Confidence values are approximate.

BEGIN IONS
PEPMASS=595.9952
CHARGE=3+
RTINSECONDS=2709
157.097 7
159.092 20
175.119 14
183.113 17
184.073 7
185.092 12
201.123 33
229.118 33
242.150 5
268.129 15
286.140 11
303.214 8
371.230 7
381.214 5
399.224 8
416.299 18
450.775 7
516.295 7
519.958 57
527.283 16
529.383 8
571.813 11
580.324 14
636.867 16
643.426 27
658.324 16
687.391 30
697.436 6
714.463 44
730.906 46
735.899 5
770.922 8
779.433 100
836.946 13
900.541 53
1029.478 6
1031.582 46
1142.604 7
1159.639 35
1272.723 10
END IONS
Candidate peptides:
* IDPSTLQMWANILKR (99%)
Elemental formula: C80H132N22O22S | Share of listed intensity explained: 94% | Backbone bonds with an ion: 14 of 14 | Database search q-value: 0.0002 | Species: Homo sapiens | Order not shown by the fragments: none
Peak annotations: [(157.097, "int(PS-28)"), (159.092, "immonium W"), (175.119, "y1"), (185.092, "int(PS)"), (201.123, "a2"), (229.118, "b2"), (242.150, "int(LQ)"), (268.129, "int(PST-18)"), (286.140, "int(PST)"), (303.214, "y2"), (399.224, "int(PSTL)"), (416.299, "y3"), (450.775, "y7^2+"), (516.295, "y8^2+"), (519.958, "y13^3+"), (527.283, "int(PSTLQ)"), (529.383, "y4"), (571.813, "y9-17^2+"), (580.324, "y9^2+"), (636.867, "y10^2+"), (643.426, "y5"), (658.324, "int(PSTLQM)"), (687.391, "y11^2+"), (697.436, "y6-17"), (714.463, "y6"), (730.906, "y12^2+"), (770.922, "y13-17^2+"), (779.433, "y13^2+"), (836.946, "y14^2+"), (900.541, "y7"), (1031.582, "y8"), (1142.604, "y9-17"), (1159.639, "y9"), (1272.723, "y10")]

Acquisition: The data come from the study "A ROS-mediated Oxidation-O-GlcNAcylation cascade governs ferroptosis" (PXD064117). The sample under study is from Homo sapiens. The sample: material: gel band of OGT protein; extract: SDS-PAGE in-gel trypsin digest. The digesting enzyme was trypsin. Mass spectrometer Orbitrap Fusion Lumos, fragmentation HCD.